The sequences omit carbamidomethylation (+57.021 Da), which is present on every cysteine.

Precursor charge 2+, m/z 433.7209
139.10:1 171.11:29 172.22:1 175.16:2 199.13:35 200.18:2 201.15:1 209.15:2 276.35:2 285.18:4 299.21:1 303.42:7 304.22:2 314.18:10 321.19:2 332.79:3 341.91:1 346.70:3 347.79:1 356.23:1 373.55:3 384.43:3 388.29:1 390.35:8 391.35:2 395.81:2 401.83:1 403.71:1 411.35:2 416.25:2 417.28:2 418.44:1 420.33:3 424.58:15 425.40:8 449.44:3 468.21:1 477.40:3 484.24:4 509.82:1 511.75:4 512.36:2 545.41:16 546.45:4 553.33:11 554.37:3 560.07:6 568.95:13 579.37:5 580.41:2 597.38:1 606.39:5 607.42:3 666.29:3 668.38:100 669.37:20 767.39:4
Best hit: VVDYSQR (secure, 99%)
PTMs: none
Formula: C37H59N11O13
Monoisotopic mass: 865.4294 Da
Precursor mass error: -2.5 ppm
Matched intensity: 67%
Bonds covered: 5 of 6
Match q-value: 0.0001
Protein's organism: Trypanosoma brucei
Observed mass: 865.427 Da
Residues the ladder does not order: Q6-R7
Peak annotations: a2 (171.11); b2 (199.13); y2-H2O (285.18); y2 (303.42); b3 (314.18); y6++ (384.43); y3 (390.35); y3 isotope (391.35); precursor-H2O++ (424.58); b4 (477.40); y4 (553.33); y4 isotope (554.37); y5 (668.38); y5 isotope (669.37); y6 (767.39)

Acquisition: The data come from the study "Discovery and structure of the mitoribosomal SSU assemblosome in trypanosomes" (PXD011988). The origin of the sample is Trypanosoma brucei brucei TREU927. Sample conditions: strain: TREU927; material: affinity-purified mitoribosomal small subunit assembly intermediate. Protease for the digest: trypsin. The measurements were made on LTQ Orbitrap Elite. Fragment tolerance: 0.5 m/z.